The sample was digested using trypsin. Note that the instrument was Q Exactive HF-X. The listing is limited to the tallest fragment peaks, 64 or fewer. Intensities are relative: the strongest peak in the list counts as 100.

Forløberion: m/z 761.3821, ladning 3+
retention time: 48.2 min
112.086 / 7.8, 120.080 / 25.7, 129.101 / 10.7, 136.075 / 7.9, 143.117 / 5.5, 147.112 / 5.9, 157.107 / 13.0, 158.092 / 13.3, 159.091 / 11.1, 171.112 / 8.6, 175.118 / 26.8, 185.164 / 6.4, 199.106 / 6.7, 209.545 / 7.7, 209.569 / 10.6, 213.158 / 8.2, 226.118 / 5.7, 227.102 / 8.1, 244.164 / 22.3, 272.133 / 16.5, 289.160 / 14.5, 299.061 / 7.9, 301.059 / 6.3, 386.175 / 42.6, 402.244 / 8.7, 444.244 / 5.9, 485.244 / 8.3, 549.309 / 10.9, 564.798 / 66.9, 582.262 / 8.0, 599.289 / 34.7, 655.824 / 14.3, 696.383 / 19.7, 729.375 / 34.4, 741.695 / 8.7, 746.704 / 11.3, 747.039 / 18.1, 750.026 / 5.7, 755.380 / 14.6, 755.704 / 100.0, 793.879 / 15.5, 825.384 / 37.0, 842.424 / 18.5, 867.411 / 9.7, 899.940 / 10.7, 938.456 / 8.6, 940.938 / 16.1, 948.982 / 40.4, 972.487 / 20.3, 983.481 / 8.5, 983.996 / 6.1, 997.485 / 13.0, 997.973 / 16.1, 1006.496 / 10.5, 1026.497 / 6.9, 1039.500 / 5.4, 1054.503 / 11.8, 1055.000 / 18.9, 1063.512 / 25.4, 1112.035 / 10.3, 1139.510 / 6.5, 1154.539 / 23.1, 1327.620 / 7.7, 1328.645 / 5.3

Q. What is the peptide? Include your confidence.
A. RNDVNPEITDRFEFFIGGR (prob. 99%)

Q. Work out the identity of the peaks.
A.
755.704	p-NH3³⁺
564.798	y_9²⁺
386.175	b_3
948.982	y_16²⁺
825.384	b_7
599.289	b_5
729.375	y_12²⁺
175.118	y_1
120.080	immonium F
1063.512	y_18²⁺
1154.539	b_10
972.487	y_8
696.383	y_6
1055.000	y_18-NH3²⁺
842.424	y_14²⁺
272.133	y_3-NH3
940.938	b_15²⁺
997.973	y_17-NH3²⁺
793.879	b_13²⁺
755.380	p-H2O³⁺
289.160	y_3
655.824	b_11²⁺
158.092	y_1-NH3
997.485	b_16²⁺
157.107	y_1-H2O
1054.503	b_18²⁺
549.309	y_5
1006.496	y_17²⁺
867.411	b_14²⁺
402.244	y_4
938.456	b_8
171.112	int IG
485.244	b_4
227.102	int PE
582.262	b_5-NH3
112.086	immonium R-NH3
1327.620	y_11-NH3
199.106	int PE-CO
143.117	int IG-CO
1039.500	b_9

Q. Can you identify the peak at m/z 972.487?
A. That peak, m/z 972.487, is y_8: the last 8 residues (FEFFIGGR), charge 1+.